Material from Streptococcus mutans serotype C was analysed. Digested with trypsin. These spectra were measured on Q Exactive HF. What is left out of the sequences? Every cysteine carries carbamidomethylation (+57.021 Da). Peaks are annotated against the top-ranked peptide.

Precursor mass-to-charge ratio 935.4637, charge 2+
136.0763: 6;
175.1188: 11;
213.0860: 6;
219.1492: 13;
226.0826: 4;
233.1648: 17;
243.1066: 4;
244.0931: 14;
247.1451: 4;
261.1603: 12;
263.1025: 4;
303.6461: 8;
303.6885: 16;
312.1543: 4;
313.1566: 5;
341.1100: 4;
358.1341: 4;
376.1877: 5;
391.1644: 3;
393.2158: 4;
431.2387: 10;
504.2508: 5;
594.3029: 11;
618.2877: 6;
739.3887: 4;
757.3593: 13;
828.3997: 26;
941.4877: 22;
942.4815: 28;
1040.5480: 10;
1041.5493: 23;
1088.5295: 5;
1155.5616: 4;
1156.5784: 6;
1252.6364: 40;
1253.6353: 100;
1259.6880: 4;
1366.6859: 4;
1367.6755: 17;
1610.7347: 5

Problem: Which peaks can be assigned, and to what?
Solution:
- immonium Y, 136.0763
- y1, 175.1188
- internal-PD, 213.0860
- a2, 233.1648
- internal-DQ, 244.0931
- b2, 261.1603
- internal-FD, 263.1025
- internal-PDV, 312.1543
- internal-DQN, 358.1341
- b3, 376.1877
- internal-FDQ, 391.1644
- y3, 431.2387
- b4, 504.2508
- y4, 594.3029
- b5, 618.2877
- y5, 757.3593
- y6, 828.3997
- y7, 941.4877
- y8, 1040.5480
- y9, 1155.5616
- y10, 1252.6364
- y11, 1366.6859

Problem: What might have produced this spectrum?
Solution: LFDQNPDVLAYYQQR
Est. probability: 0.99

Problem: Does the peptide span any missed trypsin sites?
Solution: It has none.

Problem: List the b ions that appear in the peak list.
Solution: b2, b3, b4 and b5.

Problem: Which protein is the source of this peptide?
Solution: ATP-dependent DNA helicase (pcrA, A0AAX1K3J8), residues 197 to 211.